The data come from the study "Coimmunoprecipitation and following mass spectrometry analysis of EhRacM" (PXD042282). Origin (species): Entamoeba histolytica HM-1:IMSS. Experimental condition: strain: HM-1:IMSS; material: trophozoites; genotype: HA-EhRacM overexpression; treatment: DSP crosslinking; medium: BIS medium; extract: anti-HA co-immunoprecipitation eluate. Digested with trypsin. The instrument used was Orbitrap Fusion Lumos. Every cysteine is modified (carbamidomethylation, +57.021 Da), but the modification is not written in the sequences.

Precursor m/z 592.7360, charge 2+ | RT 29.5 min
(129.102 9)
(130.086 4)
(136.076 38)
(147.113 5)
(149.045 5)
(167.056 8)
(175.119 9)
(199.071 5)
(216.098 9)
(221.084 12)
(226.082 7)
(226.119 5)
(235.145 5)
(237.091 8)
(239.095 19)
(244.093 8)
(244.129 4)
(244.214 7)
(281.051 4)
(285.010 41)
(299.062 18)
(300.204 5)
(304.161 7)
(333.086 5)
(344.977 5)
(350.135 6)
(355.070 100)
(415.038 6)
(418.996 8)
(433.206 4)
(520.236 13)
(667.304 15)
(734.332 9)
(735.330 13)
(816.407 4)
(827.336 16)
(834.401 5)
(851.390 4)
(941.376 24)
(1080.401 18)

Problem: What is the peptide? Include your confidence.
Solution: NENCFSEER
Match probability: 99%

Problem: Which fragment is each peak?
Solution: y_7 at 941.376, y_6 at 827.336, y_5 at 667.304, y_4 at 520.236, y_1 at 175.119, a_2 at 216.098, b_2 at 244.093, y_2 at 304.161, b_2-H2O at 226.082, y_3 at 433.206

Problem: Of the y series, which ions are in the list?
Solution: y1, y2, y3, y4, y5, y6 and y7.

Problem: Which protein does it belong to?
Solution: non-specific serine/threonine protein kinase (EHI_053130, A0A8U0WP11), residues 178 to 186.

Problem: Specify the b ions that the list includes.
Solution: b2.